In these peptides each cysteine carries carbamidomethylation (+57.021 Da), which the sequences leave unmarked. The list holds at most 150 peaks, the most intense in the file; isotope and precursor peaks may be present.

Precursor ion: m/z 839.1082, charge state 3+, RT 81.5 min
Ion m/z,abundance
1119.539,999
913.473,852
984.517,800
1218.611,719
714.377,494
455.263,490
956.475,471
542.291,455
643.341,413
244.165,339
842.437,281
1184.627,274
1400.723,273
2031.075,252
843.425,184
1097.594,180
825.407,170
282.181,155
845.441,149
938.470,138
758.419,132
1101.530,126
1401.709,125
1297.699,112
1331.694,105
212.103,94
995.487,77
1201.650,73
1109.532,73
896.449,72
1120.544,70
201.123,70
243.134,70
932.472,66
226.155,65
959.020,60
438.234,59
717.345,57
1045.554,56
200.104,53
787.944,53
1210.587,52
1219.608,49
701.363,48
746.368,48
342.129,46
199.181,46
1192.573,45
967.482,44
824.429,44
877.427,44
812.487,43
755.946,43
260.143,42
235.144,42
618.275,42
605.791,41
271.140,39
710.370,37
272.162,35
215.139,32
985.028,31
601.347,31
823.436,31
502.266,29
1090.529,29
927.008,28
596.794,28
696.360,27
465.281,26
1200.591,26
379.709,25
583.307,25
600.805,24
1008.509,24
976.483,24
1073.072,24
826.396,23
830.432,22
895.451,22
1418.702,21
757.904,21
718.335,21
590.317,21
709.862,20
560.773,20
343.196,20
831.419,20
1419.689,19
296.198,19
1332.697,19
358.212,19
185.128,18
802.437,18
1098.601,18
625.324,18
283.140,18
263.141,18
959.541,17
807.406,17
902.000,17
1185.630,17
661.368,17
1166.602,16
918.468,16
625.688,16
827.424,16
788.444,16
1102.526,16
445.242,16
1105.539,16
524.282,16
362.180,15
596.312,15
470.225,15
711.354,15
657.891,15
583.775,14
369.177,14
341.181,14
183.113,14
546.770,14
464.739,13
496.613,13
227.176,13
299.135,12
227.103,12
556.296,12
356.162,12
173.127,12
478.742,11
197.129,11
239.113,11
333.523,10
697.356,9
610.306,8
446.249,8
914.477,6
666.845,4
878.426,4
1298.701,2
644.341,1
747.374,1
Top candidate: ELMKPEDIYVLSLAAQATSPNPK (prob. 0.99)
Modifications: none | Chemical formula: C112H183N27O36S | Explained intensity: 78% | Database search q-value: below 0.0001 | Organism: Sordaria macrospora | Observed mass: 2514.303 Da | Order taken from the database: E1-L2, M3-K4, P5-I8, P22-K23
Fragment assignments:
b9: 1119.54
y9: 913.47
y10: 984.52
b10: 1218.61
y7: 714.38
y4: 455.26
b8: 956.48
y5: 542.29
y6: 643.34
y2: 244.17
y8: 842.44
y12: 1184.63
b12-H2O: 1400.72
y11: 1097.59
y8-NH3: 825.41
b8-H2O: 938.47
b9-H2O: 1101.53
b12-NH3: 1401.71
y13: 1297.70
b11: 1331.69
int(PN): 212.10
y9-NH3: 896.45
b9 isotope: 1120.54
int(LS): 201.12
b2: 243.13
y2-H2O: 226.16
y4-NH3: 438.23
int(PEDIYV): 717.35
int(AQ): 200.10
b10 isotope: 1219.61
b12-NH3++: 701.36
int(PED): 342.13
y10-NH3: 967.48
y8-H2O: 824.43
int(MK): 260.14
int(PEDIY): 618.28
int(AAQ): 271.14
int(SLA): 272.16
a2: 215.14
b4: 502.27
y7-H2O: 696.36
b10-H2O: 1200.59
b10-H2O++: 600.81
y9-H2O: 895.45
b12: 1418.70
b13-NH3++: 757.90
b12++: 709.86
int(SLAA): 343.20
b11 isotope: 1332.70
y3: 358.21
int(LA): 185.13
y11 isotope: 1098.60
y6-H2O: 625.32
y5-NH3++: 263.14
y12 isotope: 1185.63
y12-H2O: 1166.60
b9-H2O isotope: 1102.53
y5-H2O: 524.28
b8-NH3++: 470.23
y3-NH3: 341.18
int(LS-H2O): 183.11
int(SPN): 299.14
int(PE): 227.10
b3-H2O: 356.16
int(LS-CO): 173.13
b8++: 478.74
y9 isotope: 914.48
y13 isotope: 1298.70
y6 isotope: 644.34

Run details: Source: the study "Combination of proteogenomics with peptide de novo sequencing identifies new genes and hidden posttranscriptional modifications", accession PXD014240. The specimen is from Sordaria macrospora. Sample details: strain: R19027 (wild type); genotype: wild type; genome: PRJNA391581; material: mycelium; time: 7 days; medium: BMM liquid medium; method: trypsin digestion, pH 8. Digestion: trypsin.